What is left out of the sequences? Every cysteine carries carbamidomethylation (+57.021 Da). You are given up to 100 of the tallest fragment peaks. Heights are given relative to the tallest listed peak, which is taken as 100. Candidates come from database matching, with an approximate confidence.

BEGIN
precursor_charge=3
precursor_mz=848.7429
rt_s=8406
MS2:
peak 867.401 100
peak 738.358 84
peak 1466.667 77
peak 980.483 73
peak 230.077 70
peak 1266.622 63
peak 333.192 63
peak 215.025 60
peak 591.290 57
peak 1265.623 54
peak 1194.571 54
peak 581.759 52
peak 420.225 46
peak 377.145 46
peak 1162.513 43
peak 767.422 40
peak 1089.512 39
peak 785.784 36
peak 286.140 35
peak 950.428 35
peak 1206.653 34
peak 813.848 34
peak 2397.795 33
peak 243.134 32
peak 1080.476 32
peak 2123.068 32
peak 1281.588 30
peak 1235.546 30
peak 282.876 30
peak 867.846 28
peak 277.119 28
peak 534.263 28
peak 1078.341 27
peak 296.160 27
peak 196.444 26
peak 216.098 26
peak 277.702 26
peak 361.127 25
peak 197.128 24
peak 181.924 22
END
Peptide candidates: {"NDFTTRSQETVADVLEFGNSWK": 0.90}
Modified residues: none
Chemical formula: C111H166N30O39
Error: +5.5 ppm
Backbone bonds with an ion: 12 of 21
Residues the ladder does not order: N1-D2, T4-Q8, E9-V11, D13-V14, W21-K22
Matched peaks: 333.19 y2, 420.23 y3, 534.26 y4, 591.29 y5, 738.36 y6, 867.40 y7, 980.48 y8, 1194.57 y10, 1265.62 y11, 230.08 b2, 377.15 b3, 950.43 b8, 1162.51 b10-18, 581.76 b10-18^2, 216.10 SQ internal, 243.13 LE internal, 277.12 EF internal, 286.14 VAD internal, 1266.62 y11 iso1

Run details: Sample species: Sparus aurata. Sample details: material: skin mucus; treatment: hypoxia. Enzyme: trypsin. The instrument was Q Exactive.